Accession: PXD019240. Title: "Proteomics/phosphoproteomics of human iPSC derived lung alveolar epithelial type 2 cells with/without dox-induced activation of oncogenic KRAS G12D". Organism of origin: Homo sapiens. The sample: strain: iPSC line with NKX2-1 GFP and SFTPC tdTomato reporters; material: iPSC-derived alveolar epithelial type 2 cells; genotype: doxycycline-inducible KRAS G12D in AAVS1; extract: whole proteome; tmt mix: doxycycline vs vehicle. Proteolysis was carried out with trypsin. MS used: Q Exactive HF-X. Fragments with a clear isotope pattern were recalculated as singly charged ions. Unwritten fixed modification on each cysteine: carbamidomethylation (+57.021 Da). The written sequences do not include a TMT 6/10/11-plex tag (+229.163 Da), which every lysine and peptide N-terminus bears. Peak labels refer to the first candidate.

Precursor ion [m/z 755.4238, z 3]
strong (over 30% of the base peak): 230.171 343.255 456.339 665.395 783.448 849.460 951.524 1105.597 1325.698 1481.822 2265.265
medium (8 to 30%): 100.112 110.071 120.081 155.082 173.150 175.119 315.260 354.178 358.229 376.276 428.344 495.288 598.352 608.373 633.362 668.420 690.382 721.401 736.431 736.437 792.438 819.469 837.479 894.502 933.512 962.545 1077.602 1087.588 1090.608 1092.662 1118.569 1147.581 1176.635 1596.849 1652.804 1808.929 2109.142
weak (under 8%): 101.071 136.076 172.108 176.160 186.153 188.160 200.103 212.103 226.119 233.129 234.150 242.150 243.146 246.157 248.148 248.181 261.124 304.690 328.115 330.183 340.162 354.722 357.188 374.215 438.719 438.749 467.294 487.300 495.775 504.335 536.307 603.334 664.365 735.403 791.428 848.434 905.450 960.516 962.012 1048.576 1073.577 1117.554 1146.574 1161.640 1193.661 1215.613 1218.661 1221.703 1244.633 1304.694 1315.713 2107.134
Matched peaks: 101.071 -> Q immonium | 136.076 -> Y immonium | 230.171 -> whole tag | 315.260 -> a1 | 328.115 -> internal PDD | 343.255 -> b1 | 376.276 -> y1 | 428.344 -> a2 | 456.339 -> b2 | 504.335 -> y2 | 664.365 -> y3 | 668.420 -> b4 | 735.403 -> y4 | 783.448 -> b5 | 792.438 -> b10-17^2 | 1092.662 -> y5 | 1221.703 -> y6 | 1481.822 -> y8 | 1596.849 -> y9 | 1808.929 -> y11
Rank 1: LLPDDPYEKACQK, confident
Mods: only the fixed ones; Theoretical neutral mass: 2263.2491 Da; Mass error: +0.2 ppm; Source protein: Glutathione S-transferase omega-1 (GSTO1, P78417); Location: 102-114; Taxon: Homo sapiens; Precursor neutral mass: 2263.250 Da